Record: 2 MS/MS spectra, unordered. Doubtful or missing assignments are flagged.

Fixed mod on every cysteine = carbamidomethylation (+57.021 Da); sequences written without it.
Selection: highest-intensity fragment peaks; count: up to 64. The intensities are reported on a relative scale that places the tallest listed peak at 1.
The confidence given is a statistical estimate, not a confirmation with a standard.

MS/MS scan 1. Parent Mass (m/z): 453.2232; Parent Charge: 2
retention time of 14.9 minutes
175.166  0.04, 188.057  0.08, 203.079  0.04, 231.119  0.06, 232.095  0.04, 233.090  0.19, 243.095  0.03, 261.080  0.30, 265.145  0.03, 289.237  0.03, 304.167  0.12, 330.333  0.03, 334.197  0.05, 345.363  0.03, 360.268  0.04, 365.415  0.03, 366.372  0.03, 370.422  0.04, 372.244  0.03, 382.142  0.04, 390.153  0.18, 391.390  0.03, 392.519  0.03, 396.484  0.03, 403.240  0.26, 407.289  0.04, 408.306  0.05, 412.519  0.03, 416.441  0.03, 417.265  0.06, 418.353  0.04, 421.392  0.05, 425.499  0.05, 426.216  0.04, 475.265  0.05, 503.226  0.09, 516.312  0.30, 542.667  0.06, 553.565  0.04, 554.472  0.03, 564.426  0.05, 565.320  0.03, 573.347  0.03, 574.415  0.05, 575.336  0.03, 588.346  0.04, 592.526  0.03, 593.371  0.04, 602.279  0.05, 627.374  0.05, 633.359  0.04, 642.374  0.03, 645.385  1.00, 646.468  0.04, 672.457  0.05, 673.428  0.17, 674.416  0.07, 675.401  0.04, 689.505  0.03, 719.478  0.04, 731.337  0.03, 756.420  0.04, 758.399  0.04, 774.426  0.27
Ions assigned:
y2 +ER	304.167
y4 +VL	516.312
y6 +EE	774.426
b2 +ME	261.080
b5 +EVL	602.279
b6 +E	731.337
a2	233.090
ID: MEEVLER, 30%; MEEILDR, 30%; MEELVER, 30%; other, 10%
The evidence is split between these peptides.

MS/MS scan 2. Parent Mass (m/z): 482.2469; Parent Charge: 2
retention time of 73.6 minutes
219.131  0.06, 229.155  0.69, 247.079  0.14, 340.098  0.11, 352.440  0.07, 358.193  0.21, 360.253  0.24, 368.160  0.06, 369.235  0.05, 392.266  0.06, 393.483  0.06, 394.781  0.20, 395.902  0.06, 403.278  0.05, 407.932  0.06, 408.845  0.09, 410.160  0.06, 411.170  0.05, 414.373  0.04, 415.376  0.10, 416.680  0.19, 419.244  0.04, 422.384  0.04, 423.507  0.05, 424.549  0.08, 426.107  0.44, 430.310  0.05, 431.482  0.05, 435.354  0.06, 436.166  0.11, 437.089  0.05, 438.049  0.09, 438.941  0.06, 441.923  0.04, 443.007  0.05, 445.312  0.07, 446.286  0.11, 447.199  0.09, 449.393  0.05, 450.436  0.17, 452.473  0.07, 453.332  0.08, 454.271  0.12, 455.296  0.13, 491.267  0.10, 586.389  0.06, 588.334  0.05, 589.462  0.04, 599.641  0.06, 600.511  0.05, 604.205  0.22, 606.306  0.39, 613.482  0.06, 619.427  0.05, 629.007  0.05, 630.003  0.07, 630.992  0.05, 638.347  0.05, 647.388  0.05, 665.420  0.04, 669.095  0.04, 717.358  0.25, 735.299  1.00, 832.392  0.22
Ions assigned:
y2 +PL	229.155
y3 +E	358.193
y6 +LMD	717.358
b4	491.267
b5 +D	606.306
b7 +EP	832.392
ID: VFLMDEPL, 99%
Intensity explained: 24%

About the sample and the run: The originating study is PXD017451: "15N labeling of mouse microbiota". Recorded for this sample: organism: Mus musculus gut microbiota; material: stool; treatment: 15N-labelled diet; mixture: labelled sample plus unlabelled day 0 reference. Proteins were proteolysed with trypsin. MS2 spectra: CID, acquired on LTQ Orbitrap Elite.